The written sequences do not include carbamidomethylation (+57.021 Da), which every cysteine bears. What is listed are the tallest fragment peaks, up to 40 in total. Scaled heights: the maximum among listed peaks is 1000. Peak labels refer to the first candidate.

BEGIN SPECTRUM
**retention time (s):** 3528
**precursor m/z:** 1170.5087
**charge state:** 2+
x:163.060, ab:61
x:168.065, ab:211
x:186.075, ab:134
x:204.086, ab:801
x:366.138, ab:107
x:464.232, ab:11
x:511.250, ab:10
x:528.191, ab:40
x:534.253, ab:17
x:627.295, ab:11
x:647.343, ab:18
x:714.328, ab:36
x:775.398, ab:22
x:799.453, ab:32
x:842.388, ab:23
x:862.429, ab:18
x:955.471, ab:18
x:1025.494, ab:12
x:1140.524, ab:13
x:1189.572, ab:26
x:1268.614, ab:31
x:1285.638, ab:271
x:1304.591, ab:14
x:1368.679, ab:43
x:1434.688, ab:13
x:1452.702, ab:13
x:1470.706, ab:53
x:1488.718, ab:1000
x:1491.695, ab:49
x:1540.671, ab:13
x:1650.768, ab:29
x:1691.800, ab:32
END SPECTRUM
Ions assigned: 511.250 = y4, 534.253 = b5, 647.343 = b6 +L, 775.398 = b7 +Q, 862.429 = b8 +S, 1025.494 = b9 +Y, 168.065 = HexNAc-2H2O oxonium, 186.075 = HexNAc-H2O oxonium, 204.086 = HexNAc oxonium, 366.138 = HexHexNAc oxonium, 528.191 = Hex2HexNAc oxonium, 1285.638 = Y0, 1488.718 = Y1, 1691.800 = Y2
Likeliest peptide: ALDSFLQSYN[+1054.3700]K (90%)
Mods: an N-glycan of composition HexNAc2Hex4 on N10
Bonds covered: 5 of 10
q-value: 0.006
Stretches of unproven order: A1-F5, N10-K11

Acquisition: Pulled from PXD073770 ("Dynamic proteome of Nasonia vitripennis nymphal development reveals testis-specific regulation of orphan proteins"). The sample was obtained from Nasonia vitripennis. The protein sample was treated with trypsin for digestion. MS used: Q Exactive HF.